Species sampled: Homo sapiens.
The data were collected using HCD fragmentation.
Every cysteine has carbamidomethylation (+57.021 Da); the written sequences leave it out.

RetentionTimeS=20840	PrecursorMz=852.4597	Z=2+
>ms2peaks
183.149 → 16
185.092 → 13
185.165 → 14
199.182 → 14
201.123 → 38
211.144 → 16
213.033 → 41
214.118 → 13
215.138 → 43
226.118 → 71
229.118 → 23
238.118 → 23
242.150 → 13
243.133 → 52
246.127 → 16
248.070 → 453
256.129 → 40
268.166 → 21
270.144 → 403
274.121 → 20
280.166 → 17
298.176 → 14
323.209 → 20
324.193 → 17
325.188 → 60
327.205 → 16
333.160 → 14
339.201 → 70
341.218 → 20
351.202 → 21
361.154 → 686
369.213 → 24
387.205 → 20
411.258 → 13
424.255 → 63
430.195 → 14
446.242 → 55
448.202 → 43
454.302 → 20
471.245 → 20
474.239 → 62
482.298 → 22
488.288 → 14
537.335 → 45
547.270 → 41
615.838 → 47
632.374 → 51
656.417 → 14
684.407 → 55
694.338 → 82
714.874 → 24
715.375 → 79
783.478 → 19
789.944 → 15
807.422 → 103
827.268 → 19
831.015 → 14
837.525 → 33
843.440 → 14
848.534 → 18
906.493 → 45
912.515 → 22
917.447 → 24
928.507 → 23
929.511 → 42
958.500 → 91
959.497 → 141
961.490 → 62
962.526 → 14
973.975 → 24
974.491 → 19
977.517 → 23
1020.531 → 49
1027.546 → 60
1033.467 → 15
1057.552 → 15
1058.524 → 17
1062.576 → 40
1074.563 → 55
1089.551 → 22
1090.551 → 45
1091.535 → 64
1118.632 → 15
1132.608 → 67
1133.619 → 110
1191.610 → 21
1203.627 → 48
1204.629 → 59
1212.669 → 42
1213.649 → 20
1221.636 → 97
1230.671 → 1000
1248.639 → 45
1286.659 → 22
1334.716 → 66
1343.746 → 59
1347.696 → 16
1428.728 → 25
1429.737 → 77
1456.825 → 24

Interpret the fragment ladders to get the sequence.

The neutral mass of the precursor (m/z 852.4597, 2+) is 1702.905 Da.

The y ladder begins at 19.018 (water plus a proton) and is read from the C-terminus:
y(n) 448.202: +429.184 = a gap, left open
y(n) 547.270: +99.068 = V
y(n) 694.338: +147.068 = F
y(n) 807.422: +113.084 = L/I
y(n) 906.493: +99.071 = V
y(n) 1020.531: +114.038 = N
y(n) 1133.619: +113.088 = L/I
y(n) 1230.671: +97.052 = P
y(n) 1343.746: +113.075 = L/I
y(n) 1456.825: +113.079 = L/I
Difference between MH+ and the last y ion: 247.09 = a gap, left open

b series, N-terminal residue first, counted from a proton (1.007):
b2 248.070: +247.063 = perhaps C(+57.02) + S (order unknown)
b3 361.154: +113.084 = L/I
b4 474.239: +113.085 = L/I

These steps get as far as {247.063}LLPLNVLFV{429.184}, leaving the gaps open. Leu and Ile weigh the same, so both are written L.

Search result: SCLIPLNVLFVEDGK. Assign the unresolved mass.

247.063 = SC[Carbamidomethyl] (calculated 247.063)
429.184 = EDGK (calculated 429.186)
Whole peptide: calculated 1702.896 Da, measured 1702.905.

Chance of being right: 0.99
Fragment ions:
448.20	y4+
547.27	y5+
694.34	y6+
807.42	y7+
906.49	y8+
1020.53	y9+
1133.62	y10+
1230.67	y11+
615.84	y11++
1343.75	y12+
1456.83	y13+
248.07	b2+
361.15	b3+
474.24	b4+
430.20	y4-H2O+
1212.67	y11-H2O+
1213.65	y11-NH3+
333.16	a3+
446.24	a4+
843.44	prec-H2O++
183.15	int(IP-CO)
201.12	int(VE-CO)
211.14	int(IP)
214.12	int(NV)
229.12	int(VE)
246.13	int(CL-CO)
274.12	int(CL)
325.19	int(PLN)
327.21	int(LNV)
387.21	int(CLI)
424.26	int(PLNV)
537.34	int(PLNVL)
684.41	int(PLNVLF)